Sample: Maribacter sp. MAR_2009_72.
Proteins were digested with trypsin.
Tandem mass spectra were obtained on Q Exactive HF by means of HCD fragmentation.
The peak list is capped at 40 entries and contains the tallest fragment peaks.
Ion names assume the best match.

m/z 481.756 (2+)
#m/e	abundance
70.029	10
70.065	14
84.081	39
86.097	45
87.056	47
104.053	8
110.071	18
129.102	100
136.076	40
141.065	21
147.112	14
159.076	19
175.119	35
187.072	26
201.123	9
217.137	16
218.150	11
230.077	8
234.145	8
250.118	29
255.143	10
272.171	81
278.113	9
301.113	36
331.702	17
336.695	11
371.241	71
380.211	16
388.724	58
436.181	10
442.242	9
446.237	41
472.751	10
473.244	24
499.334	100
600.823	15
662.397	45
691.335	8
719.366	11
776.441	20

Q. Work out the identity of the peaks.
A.
ion	m/z
y1	175.12
y2	272.17
y3	371.24
y4	499.33
y5	662.40
y5^2+	331.70
y6	776.44
y6^2+	388.72
y7^2+	446.24
b2	187.07
b3	301.11
b6	691.34
y2-NH3	255.14
y6-NH3^2+	380.21
a2	159.08
prec-H2O^2+	472.75
prec-NH3^2+	473.24
DN internal	230.08
NY-CO internal	250.12
NY internal	278.11
imm(P)	70.07
imm(K-NH3)	84.08
imm(N)	87.06
imm(Y)	136.08

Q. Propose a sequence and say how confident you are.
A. ADNYKVPR (confidence 0.99)